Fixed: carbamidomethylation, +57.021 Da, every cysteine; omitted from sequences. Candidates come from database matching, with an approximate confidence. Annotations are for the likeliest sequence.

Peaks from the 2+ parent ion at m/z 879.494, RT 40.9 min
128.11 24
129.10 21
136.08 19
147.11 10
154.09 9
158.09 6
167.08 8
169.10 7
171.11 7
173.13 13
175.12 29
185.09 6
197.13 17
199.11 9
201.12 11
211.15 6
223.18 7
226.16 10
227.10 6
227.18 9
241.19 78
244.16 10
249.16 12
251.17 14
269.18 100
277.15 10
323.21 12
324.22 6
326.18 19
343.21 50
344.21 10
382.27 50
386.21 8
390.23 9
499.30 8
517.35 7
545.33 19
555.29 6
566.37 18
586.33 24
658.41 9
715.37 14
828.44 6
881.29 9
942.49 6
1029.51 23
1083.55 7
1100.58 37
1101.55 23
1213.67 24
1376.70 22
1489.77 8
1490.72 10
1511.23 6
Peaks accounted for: y1 (175.12), y3 (343.21), y5 (499.30), y6 (586.33), y7 (715.37), y8 (828.44), y9 (942.49), y10 (1029.51), y11 (1100.58), y12 (1213.67), y13 (1376.70), y14 (1489.77), b2 (269.18), b3 (382.27), b4 (545.33), b5 (658.41), y1-NH3 (158.09), y3-NH3 (326.18), y11-NH3 (1083.55), b2-H2O (251.17), a1 (128.11), a2 (241.19), PA internal (169.10), VP internal (197.13), LI internal (227.18), IY-CO internal (249.16), IY internal (277.15), Y immonium (136.08)
Best hit: [Acetyl]-LLIYLASNLESGVPAR
Est. probability: 85%
Also possible: none of these [15%]
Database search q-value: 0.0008

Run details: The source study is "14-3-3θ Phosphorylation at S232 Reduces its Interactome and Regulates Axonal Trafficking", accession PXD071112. Sample from Mus musculus. Sample conditions: material: cerebral cortex; genotype: 14-3-3θ S232A knock-in; sex: male; time: 3 months of age; extract: anti-14-3-3θ immunoprecipitation. The proteins were cleaved with trypsin. The instrument was LTQ Orbitrap Velos, and the fragmentation method was HCD.